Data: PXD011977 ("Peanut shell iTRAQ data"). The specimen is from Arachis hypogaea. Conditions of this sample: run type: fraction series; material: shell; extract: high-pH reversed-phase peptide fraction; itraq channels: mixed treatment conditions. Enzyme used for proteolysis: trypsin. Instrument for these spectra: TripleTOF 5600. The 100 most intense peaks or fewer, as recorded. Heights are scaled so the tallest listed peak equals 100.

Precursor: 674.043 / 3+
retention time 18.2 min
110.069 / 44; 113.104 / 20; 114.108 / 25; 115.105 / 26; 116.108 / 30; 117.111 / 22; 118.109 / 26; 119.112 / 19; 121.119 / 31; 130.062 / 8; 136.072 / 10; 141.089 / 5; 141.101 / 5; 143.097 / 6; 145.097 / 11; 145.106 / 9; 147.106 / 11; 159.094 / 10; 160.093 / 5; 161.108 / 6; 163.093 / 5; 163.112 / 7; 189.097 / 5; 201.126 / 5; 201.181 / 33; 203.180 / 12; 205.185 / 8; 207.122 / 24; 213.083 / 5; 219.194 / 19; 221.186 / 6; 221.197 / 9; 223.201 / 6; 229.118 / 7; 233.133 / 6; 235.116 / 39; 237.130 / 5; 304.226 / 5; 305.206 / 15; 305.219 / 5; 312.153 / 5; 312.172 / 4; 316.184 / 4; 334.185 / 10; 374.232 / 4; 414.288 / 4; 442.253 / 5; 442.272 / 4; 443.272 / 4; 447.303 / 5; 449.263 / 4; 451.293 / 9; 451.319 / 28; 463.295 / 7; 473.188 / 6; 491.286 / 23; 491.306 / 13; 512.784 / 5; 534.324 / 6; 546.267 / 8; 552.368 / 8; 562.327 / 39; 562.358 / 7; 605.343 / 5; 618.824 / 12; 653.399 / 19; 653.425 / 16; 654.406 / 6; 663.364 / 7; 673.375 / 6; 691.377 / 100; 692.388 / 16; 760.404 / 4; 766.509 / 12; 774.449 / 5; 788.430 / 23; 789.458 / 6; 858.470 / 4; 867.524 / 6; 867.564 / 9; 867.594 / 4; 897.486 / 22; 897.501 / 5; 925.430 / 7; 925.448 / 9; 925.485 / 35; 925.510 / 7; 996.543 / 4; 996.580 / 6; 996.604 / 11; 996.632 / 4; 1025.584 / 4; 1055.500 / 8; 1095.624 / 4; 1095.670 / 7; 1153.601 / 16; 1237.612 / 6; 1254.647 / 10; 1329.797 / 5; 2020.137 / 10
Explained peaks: y1 at 451.319, y2 at 552.368, y3 at 653.425, y4 at 766.509, y5 at 867.564, y6 at 996.580, y7 at 1095.670, y9 at 1329.797, b1 at 491.286, b2 at 562.327, b3 at 691.377, b4 at 788.430, b5 at 925.485, b6(2+) at 512.784, b7 at 1153.601, b8 at 1254.647, b8-18(2+) at 618.824, a1 at 463.295, a2 at 534.324, a3 at 663.364, p at 2020.137, internal VE-28 at 201.126, internal VE at 229.118, imm(H) at 110.069, imm(W) at 159.094, reporter at 113.104, reporter at 114.108, reporter at 115.105, reporter at 116.108, reporter at 117.111, reporter at 118.109, reporter at 119.112, reporter at 121.119
Call: [+304.2054]-WAEPHVETITTK[+304.2054]
ID confidence: high, 99%
Modified residues: an iTRAQ 8-plex tag on the N-terminus and an iTRAQ 8-plex tag on K12
Chemical formula: C78[13C]14H146N22[15N]2O26
Theoretical neutral mass: 2019.1250 Da
Share of listed intensity explained: 53%
Bond coverage: 11 of 11
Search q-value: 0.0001
Measured neutral mass: 2019.107 Da
Residues the ladder does not order: none